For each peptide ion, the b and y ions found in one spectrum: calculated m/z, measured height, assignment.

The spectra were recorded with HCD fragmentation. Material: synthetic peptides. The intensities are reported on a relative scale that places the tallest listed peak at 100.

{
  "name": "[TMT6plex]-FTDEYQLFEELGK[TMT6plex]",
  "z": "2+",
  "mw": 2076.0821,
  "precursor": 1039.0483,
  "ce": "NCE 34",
  "ions": {"376.276": [34, "y1"], "377.239": [43, "b1"], "433.297": [78, "y2"], "478.286": [20, "b2"], "546.381": [49, "y3"], "593.313": [100, "b3"], "675.424": [32, "y4"], "722.356": [44, "b4"], "804.466": [25, "y5"], "885.419": [27, "b5"], "951.535": [35, "y6"], "1013.478": [41, "b6"], "1064.619": [21, "y7"], "1126.562": [26, "b7"], "1192.677": [10, "y8"], "1273.630": [11, "b8"], "1355.741": [9, "y9"], "1402.673": [9, "b9"], "1484.783": [11, "y10"], "1531.715": [9, "b10"], "1644.799": [4, "b11"], "1700.858": [4, "y12"], "1701.821": [6, "b12"]}
}

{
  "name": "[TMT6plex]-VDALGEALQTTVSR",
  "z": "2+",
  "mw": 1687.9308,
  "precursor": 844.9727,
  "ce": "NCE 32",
  "ions": {"175.119": [23, "y1"], "262.151": [8, "y2"], "329.239": [44, "b1"], "361.219": [4, "y3"], "444.266": [100, "b2"], "462.267": [6, "y4"], "515.303": [37, "b3"], "563.315": [8, "y5"], "628.387": [35, "b4"], "685.408": [11, "b5"], "691.373": [8, "y6"], "804.457": [8, "y7"], "814.451": [30, "b6"], "875.495": [23, "y8"], "885.488": [24, "b7"], "998.572": [15, "b8"], "1004.537": [5, "y9"], "1061.559": [31, "y10"], "1126.631": [8, "b9"], "1174.643": [13, "y11"], "1227.678": [4, "b10"], "1245.680": [38, "y12"], "1328.726": [2, "b11"], "1360.707": [27, "y13"], "1514.826": [4, "b13"]}
}

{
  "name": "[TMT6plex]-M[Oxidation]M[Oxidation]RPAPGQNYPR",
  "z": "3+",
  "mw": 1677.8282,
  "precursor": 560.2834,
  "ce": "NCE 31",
  "ions": {"175.119": [31, "y1"], "272.172": [19, "y2"], "340.675": [44, "b3^2+"], "377.206": [12, "b1"], "416.209": [62, "y7^2+"], "424.720": [12, "b5^2+"], "435.235": [12, "y3"], "549.278": [12, "y4"], "565.786": [12, "b8^2+"], "578.305": [19, "y10^2+"], "622.807": [31, "b9^2+"], "651.822": [12, "y11^2+"], "677.337": [6, "y5"], "704.339": [25, "b10^2+"], "734.358": [19, "y6"], "831.411": [100, "y7"], "999.501": [62, "y9"]}
}

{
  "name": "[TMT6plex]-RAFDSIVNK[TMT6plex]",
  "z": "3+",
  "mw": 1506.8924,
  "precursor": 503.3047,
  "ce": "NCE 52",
  "ions": {"193.639": [22, "b1^2+"], "229.158": [11, "b2^2+"], "302.692": [6, "b3^2+"], "360.206": [100, "b4^2+"], "376.276": [33, "y1"], "386.271": [15, "b1"], "403.722": [14, "b5^2+"], "457.308": [5, "b2"], "460.264": [1, "b6^2+"], "490.319": [40, "y2"], "589.387": [15, "y3"], "604.377": [9, "b3"], "719.404": [42, "b4"], "806.436": [9, "b5"]}
}

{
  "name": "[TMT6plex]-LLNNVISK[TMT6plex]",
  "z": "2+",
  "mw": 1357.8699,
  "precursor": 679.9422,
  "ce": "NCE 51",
  "ions": {"343.254": [100, "b1"], "376.276": [18, "y1"], "456.338": [32, "b2"], "463.308": [25, "y2"], "570.381": [34, "b3"], "576.392": [9, "y3"], "675.460": [2, "y4"], "684.424": [27, "b4"], "783.493": [3, "b5"]}
}

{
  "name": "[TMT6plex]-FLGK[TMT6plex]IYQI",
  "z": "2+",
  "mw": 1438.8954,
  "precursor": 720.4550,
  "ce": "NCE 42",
  "ions": {"132.102": [2, "y1"], "260.160": [4, "y2"], "377.239": [100, "b1"], "452.805": [69, "b4^2+"], "490.323": [49, "b2"], "509.347": [44, "b5^2+"], "547.344": [27, "b3"], "590.878": [36, "b6^2+"], "654.908": [15, "b7^2+"], "893.566": [8, "y5"], "904.602": [11, "b4"], "950.587": [21, "y6"], "1063.671": [11, "y7"]}
}

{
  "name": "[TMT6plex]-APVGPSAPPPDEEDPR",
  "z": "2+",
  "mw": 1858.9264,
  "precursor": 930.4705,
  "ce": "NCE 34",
  "ions": {"175.119": [6, "y1"], "272.172": [100, "y2"], "301.207": [15, "b1"], "398.260": [2, "b2"], "497.328": [6, "b3"], "526.238": [2, "y9^2+"], "554.350": [7, "b4"], "645.284": [4, "y5"], "738.435": [5, "b6"], "809.472": [15, "b7"], "857.364": [1, "y7"], "906.525": [2, "b8"], "954.416": [2, "y8"], "1051.469": [8, "y9"], "1122.506": [2, "y10"], "1215.657": [2, "b11"], "1306.591": [2, "y12"], "1363.612": [2, "y13"], "1559.734": [4, "y15"], "1588.769": [9, "b14"]}
}

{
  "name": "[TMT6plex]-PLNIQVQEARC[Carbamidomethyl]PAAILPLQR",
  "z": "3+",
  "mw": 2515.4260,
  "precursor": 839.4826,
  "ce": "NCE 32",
  "ions": {"175.119": [67, "y1"], "440.307": [22, "b2"], "513.314": [33, "y4"], "554.350": [22, "b3"], "626.398": [11, "y5"], "667.434": [22, "b4"], "683.393": [100, "y12^2+"], "689.904": [33, "b10^2+"], "769.919": [22, "b11^2+"], "795.493": [33, "b5"], "811.943": [11, "y14^2+"], "818.446": [44, "b12^2+"], "889.483": [33, "b14^2+"], "894.561": [22, "b6"], "925.507": [22, "y16^2+"], "946.025": [44, "b15^2+"], "978.609": [44, "y9"], "982.049": [11, "y17^2+"], "1002.567": [56, "b16^2+"], "1039.070": [11, "y18^2+"], "1138.640": [11, "y10"], "1151.662": [22, "b8"], "1171.664": [11, "b19^2+"]}
}

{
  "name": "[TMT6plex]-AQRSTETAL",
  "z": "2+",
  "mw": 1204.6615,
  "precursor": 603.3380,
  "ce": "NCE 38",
  "ions": {"132.102": [35, "y1"], "203.139": [38, "y2"], "301.207": [21, "b1"], "336.703": [14, "b4^2+"], "387.227": [9, "b5^2+"], "429.266": [14, "b2"], "451.748": [92, "b6^2+"], "502.272": [100, "b7^2+"], "537.791": [70, "b8^2+"], "902.489": [11, "b6"], "905.469": [12, "y8"], "1003.537": [10, "b7"], "1074.574": [7, "b8"]}
}

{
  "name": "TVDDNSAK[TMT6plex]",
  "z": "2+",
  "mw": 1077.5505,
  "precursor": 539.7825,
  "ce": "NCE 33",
  "ions": {"201.123": [49, "b2"], "316.150": [5, "b3"], "376.276": [56, "y1"], "447.313": [62, "y2"], "534.345": [59, "y3"], "648.388": [34, "y4"], "763.415": [29, "y5"], "878.442": [100, "y6"]}
}

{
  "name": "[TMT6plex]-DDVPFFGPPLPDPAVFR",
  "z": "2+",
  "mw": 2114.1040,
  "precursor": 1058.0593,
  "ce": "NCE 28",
  "ions": {"175.119": [4, "y1"], "322.187": [2, "y2"], "345.197": [5, "b1"], "460.224": [33, "b2"], "554.811": [1, "y10^2+"], "559.292": [39, "b3"], "589.346": [100, "y5"], "656.345": [2, "b4"], "778.917": [4, "y14^2+"], "801.425": [5, "y7"], "803.414": [7, "b5"], "950.482": [13, "b6"], "1007.504": [12, "b7"], "1011.562": [1, "y9"], "1104.556": [2, "b8"], "1108.615": [10, "y10"], "1165.636": [11, "y11"], "1312.705": [3, "y12"], "1314.693": [5, "b10"], "1459.773": [2, "y13"], "1526.773": [28, "b12"], "1556.826": [18, "y14"], "1655.894": [4, "y15"]}
}

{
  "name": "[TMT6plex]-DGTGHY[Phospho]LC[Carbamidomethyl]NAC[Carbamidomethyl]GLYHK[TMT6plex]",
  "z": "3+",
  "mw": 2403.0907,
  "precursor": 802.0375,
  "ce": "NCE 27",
  "ions": {"257.171": [15, "y2^2+"], "338.703": [25, "y3^2+"], "345.197": [40, "b1"], "349.177": [9, "b5^2+"], "376.276": [69, "y1"], "423.755": [25, "y5^2+"], "470.692": [34, "b6^2+"], "503.266": [10, "b3"], "503.771": [25, "y6^2+"], "513.335": [100, "y2"], "527.234": [23, "b7^2+"], "539.289": [18, "y7^2+"], "596.311": [13, "y8^2+"], "607.249": [21, "b8^2+"], "664.271": [40, "b9^2+"], "676.398": [69, "y3"], "697.347": [16, "b5"], "699.789": [65, "b10^2+"], "732.868": [12, "y10^2+"], "789.482": [13, "y4"], "808.315": [47, "b12^2+"], "846.503": [35, "y5"], "854.383": [11, "y11^2+"], "864.857": [63, "b13^2+"], "940.376": [8, "b6"], "946.389": [29, "b14^2+"], "951.423": [11, "y13^2+"], "1006.534": [24, "y6"], "1014.918": [16, "b15^2+"], "1030.458": [25, "y15^2+"], "1053.460": [9, "b7"], "1351.645": [9, "y9"]}
}